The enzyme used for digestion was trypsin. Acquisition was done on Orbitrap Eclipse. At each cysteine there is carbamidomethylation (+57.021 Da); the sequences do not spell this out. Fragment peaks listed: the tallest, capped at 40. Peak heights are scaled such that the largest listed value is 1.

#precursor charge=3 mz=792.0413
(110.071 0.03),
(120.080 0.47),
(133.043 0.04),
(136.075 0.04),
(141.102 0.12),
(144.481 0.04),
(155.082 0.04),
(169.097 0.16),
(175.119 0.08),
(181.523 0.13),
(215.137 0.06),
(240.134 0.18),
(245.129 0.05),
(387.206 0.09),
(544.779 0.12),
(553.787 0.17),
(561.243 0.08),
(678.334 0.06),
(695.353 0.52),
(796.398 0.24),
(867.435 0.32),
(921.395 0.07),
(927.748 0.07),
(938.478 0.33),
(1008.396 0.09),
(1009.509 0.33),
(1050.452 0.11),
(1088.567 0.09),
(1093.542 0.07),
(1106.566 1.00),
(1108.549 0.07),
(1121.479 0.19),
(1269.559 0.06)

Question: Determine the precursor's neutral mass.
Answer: Take the m/z, subtract 1.00728, multiply what remains by 3, and you get 2373.102 Da.

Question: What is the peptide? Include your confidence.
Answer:
1) ILCTCCLEAFPAAATPFFER (confidence 0.99)

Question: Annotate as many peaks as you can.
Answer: y10 1106.566 | y5 695.353 | imm(F) 120.080 | y9 1009.509 | y8 938.478 | y7 867.435 | y6 796.398 | b9 1121.479 | internal PAA 240.134 | y10^2 553.787 | internal PA 169.097 | y10-18^2 544.779 | internal PA-28 141.102 | b8 1050.452 | b3 387.206 | y1 175.119 | b7 921.395 | internal FP 245.129 | imm(C(cam)) 133.043

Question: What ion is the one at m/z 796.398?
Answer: The ion observed at m/z 796.398 is y6. It represents the last 6 residues (TPFFER), charge 1+.

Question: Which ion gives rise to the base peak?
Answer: m/z 1106.566 is y10: the last 10 residues (PAAATPFFER), charge 1+.

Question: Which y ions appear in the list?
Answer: y1, y5, y6, y7, y8, y9 and y10.